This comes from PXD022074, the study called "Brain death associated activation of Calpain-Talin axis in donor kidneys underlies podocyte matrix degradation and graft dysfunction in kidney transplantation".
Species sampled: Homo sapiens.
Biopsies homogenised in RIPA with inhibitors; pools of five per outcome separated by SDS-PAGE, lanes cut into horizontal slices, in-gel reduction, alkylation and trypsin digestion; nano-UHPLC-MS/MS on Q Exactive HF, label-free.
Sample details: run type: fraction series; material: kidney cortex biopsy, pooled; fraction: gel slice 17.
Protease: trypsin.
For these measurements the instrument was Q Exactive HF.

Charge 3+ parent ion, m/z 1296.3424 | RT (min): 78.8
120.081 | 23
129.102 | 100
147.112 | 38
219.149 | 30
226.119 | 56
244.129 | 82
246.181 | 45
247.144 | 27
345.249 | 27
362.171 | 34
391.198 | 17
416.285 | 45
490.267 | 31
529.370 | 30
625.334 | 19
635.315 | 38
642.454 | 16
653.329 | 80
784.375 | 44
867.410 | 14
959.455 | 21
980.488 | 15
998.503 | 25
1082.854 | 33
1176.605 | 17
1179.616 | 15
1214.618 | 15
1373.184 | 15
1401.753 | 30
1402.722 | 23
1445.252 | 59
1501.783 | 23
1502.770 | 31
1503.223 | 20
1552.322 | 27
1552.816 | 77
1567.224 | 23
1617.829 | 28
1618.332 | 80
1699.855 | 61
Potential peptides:
1. VFDKYMTISGFQIEETIDRETSGNLEQLLLAVVK: fairly high, 90%
Formula: C174H280N42O56S
Theoretical neutral mass: 3886.0074 Da
Precursor mass error: -0.5 ppm
Cleavages seen: 14 of 33
Source protein: Annexin A5 (ANXA5, P08758)
Position in protein: 209-242
Organism: Homo sapiens
Neutral mass: 3886.005 Da
Residues the ladder does not order: V1-F2, G10-L28
Fragment annotation:
120.081 | 23 = imm. F
129.102 | 100 = y1-H2O
147.112 | 38 = y1
219.149 | 30 = a2
226.119 | 56 = ?
244.129 | 82 = internal DK
246.181 | 45 = y2
247.144 | 27 = b2
345.249 | 27 = y3
362.171 | 34 = b3
391.198 | 17 = internal FDK
416.285 | 45 = y4
490.267 | 31 = b4
529.370 | 30 = y5
625.334 | 19 = a5
635.315 | 38 = b5-H2O
642.454 | 16 = y6
653.329 | 80 = b5
784.375 | 44 = b6
867.410 | 14 = b7-H2O
959.455 | 21 = ?
980.488 | 15 = b8-H2O
998.503 | 25 = b8
1082.854 | 33 = ?
1176.605 | 17 = ?
1179.616 | 15 = ?
1214.618 | 15 = ?
1373.184 | 15 = ?
1401.753 | 30 = y25 2+
1402.722 | 23 = ?
1445.252 | 59 = y26 2+
1501.783 | 23 = y27 2+
1502.770 | 31 = ?
1503.223 | 20 = ?
1552.322 | 27 = y28 2+
1552.816 | 77 = y28 2+ iso1
1567.224 | 23 = ?
1617.829 | 28 = y29 2+
1618.332 | 80 = y29 2+ iso1
1699.855 | 61 = ?